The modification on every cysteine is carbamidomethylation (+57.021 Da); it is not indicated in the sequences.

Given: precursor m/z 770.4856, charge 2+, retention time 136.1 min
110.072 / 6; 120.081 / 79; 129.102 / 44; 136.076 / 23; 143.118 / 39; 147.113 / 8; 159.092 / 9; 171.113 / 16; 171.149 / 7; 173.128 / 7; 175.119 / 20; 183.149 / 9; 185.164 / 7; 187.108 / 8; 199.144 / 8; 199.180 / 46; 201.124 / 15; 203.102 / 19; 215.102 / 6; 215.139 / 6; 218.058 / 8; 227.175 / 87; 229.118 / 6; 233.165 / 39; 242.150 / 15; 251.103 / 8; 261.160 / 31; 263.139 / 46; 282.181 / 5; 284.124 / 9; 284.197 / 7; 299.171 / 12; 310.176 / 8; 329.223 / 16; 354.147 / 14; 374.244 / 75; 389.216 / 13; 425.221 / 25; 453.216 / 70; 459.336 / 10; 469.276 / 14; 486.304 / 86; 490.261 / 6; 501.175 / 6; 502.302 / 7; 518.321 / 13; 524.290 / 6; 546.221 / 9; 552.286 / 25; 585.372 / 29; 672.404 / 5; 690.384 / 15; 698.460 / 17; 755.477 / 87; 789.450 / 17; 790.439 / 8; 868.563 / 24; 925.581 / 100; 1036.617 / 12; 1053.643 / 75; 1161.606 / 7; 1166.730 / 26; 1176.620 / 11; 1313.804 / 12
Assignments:
175.119	y1 +R
486.304	y4 +PTL
585.372	y5 +V
698.460	y6 +L
755.477	y7 +G
868.563	y8 +L
925.581	y9 +G
1053.643	y10 +Q
1166.730	y11 +I
1313.804	y12 +F
227.175	b2 +LL
374.244	b3 +F
672.404	b6 +IQG
469.276	y4-NH3
1036.617	y10-NH3
518.321	y10-H2O^2
199.180	a2
143.118	int. GL-CO
171.113	int. GL
215.139	int. TL
233.165	int. LF-CO
242.150	int. IQ
261.160	int. LF
284.197	int. LGL
299.171	int. IQG
389.216	int. FIQ
502.302	int. LFIQ
120.081	imm(F)
ID: LLFIQGLGLVPTLR
Conf.: 0.99
Also possible: none found
Mods: none; Calculated mass: 1538.9548 Da; Precursor mass error: +1.2 ppm; Intensity explained: 66%; Protein's organism: Nematostella vectensis; Neutral mass: 1538.957 Da; Peptide ends: one end was not made by the enzyme

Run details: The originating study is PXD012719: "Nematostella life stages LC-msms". Derived from Nematostella vectensis. The proteins were cleaved with trypsin. Spectra were acquired by HCD fragmentation; the instrument was Q Exactive.